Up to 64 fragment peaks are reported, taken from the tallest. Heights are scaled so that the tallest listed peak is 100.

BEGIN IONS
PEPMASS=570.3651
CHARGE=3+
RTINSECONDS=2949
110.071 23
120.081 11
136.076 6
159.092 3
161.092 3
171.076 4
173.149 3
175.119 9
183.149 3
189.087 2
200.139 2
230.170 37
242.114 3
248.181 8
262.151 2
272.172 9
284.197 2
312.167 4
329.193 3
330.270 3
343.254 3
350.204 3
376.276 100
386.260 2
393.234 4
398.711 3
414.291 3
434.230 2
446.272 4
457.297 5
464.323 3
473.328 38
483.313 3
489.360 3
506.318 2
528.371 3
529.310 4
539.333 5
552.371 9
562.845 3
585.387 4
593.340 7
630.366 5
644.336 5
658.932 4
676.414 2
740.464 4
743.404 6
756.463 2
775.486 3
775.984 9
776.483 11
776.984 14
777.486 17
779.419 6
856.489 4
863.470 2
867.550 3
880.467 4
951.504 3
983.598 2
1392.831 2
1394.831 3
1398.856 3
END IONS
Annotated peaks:
376.276 y_1 +K[+229.1629]
658.932 y_7(2+)
393.234 b_1 +[+229.1629]-Y
506.318 b_2 +L
863.470 b_5 +VEE
136.076 immonium Y
230.170 intact tag
Peptide call: [+229.1629]-YLVEEIK[+229.1629]K[+229.1629] (0.95)
Mods: a TMT 6/10/11-plex tag on the N-terminus, a TMT 6/10/11-plex tag on K7 and a TMT 6/10/11-plex tag on K8
Error: -0.5 ppm
Intensity explained: 33%
Source protein: Cysteine sulfinic acid decarboxylase (Csad, Q9DBE0)
Residues: 390-397
Protein's organism: Mus musculus
Neutral mass: 1708.073 Da

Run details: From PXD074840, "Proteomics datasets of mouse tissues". The sample material stems from Mus musculus. Recorded for this sample: strain: C57BL/6N; sex: male and female mixed in TMT set. The peptides come from proteins digested with trypsin. Spectra were acquired by HCD fragmentation; the instrument was Orbitrap Exploris 240.